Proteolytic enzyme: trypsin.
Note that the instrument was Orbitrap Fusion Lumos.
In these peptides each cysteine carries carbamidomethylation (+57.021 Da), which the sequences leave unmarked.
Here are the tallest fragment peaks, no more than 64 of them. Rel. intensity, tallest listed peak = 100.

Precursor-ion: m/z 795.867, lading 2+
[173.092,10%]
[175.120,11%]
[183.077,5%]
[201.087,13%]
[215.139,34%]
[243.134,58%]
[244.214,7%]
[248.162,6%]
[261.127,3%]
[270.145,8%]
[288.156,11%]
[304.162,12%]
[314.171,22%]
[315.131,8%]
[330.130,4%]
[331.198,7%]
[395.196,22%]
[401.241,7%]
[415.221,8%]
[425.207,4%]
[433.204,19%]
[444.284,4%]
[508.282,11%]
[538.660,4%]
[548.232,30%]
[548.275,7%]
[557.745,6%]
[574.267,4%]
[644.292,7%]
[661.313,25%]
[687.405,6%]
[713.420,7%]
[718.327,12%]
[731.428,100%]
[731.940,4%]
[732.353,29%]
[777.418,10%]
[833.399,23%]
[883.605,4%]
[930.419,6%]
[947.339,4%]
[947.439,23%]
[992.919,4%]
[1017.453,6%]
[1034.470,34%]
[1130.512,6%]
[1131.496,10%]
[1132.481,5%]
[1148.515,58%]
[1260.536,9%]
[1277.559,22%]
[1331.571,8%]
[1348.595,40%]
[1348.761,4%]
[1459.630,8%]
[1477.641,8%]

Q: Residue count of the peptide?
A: 14 amino acid residues.

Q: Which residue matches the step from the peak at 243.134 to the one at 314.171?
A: The observed gap, 71.037, agrees with the residue mass of alanine (A), 71.037.

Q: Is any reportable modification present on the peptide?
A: No, none.

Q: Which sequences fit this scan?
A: IEAENSNTAIDEER
Certainty: firm

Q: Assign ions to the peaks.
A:
m/z 175.120: y1
m/z 304.162: y2
m/z 433.204: y3
m/z 548.232: y4
m/z 661.313: y5
m/z 732.353: y6
m/z 833.399: y7
m/z 947.439: y8
m/z 1034.470: y9
m/z 1148.515: y10
m/z 1277.559: y11
m/z 1348.595: y12
m/z 1477.641: y13
m/z 243.134: b2
m/z 314.171: b3
m/z 644.292: b6
m/z 930.419: b9
m/z 1017.453: y9-17
m/z 1130.512: y10-18
m/z 1131.496: y10-17
m/z 1260.536: y11-17
m/z 1331.571: y12-17
m/z 1459.630: y13-18
m/z 425.207: b4-18
m/z 215.139: a2
m/z 173.092: internal TA
m/z 183.077: internal EA-18
m/z 201.087: internal EA
m/z 315.131: internal AEN
m/z 330.130: internal EAE